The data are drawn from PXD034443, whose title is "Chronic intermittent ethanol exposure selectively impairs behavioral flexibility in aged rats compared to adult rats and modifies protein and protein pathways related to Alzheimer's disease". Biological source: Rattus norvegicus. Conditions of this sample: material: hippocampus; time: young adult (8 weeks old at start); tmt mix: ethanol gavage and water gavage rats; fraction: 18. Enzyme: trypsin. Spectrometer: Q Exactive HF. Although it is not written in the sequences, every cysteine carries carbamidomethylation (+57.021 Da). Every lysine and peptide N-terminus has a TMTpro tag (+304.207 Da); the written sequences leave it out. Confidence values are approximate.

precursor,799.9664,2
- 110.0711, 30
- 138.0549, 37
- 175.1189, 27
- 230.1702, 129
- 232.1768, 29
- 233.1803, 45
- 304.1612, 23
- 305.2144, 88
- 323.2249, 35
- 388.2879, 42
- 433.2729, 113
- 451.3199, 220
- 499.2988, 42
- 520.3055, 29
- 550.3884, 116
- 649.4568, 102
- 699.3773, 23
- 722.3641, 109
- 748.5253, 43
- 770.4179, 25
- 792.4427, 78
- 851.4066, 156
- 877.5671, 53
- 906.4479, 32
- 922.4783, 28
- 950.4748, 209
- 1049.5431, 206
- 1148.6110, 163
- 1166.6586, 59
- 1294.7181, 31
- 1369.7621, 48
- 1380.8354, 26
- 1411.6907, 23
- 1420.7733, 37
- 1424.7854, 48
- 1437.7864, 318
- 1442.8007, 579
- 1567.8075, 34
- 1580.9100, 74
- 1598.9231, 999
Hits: {"QSSDEVVVK": 0.99}
Modifications: only the fixed ones
Elemental formula: C57[13C]14H121N13[15N]4O23
Monoisotopic mass: 1597.9172 Da
Error: +0.6 ppm
Intensity explained: 60%
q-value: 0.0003
Protein: Ubiquitin carboxyl-terminal hydrolase 19 (Usp19, M0RDN9)
Residues: 60-68
Protein's organism: Rattus norvegicus
Order not shown by the fragments: S3-D4
Explained peaks:
m/z 451.3199: y1
m/z 550.3884: y2
m/z 649.4568: y3
m/z 748.5253: y4
m/z 877.5671: y5
m/z 1166.6586: y8
m/z 433.2729: b1
m/z 520.3055: b2
m/z 722.3641: b4
m/z 851.4066: b5
m/z 950.4748: b6
m/z 1049.5431: b7
m/z 1148.6110: b8
m/z 922.4783: a6
m/z 1598.9231: precursor
m/z 305.2144: intact tag